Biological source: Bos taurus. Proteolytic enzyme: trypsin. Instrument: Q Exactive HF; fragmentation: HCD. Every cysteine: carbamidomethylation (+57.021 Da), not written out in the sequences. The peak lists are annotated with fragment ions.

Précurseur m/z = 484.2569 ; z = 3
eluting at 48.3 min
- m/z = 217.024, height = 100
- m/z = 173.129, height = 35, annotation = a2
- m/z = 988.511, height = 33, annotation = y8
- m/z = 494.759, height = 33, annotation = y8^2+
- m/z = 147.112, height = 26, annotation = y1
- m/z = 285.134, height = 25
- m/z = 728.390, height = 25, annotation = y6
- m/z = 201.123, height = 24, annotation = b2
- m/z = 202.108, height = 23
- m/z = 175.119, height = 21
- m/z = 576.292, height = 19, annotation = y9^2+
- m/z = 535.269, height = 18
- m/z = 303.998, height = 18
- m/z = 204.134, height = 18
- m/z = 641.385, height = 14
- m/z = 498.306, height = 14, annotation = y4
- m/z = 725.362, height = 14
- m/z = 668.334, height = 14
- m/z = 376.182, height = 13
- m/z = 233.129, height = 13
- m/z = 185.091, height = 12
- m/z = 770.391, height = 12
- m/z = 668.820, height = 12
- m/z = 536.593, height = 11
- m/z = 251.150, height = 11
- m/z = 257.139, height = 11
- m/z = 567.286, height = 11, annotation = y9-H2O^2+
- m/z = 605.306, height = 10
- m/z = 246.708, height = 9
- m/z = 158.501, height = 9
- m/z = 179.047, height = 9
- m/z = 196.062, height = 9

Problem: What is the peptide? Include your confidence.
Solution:
* VTVYPYTETHLK [secure, 99%]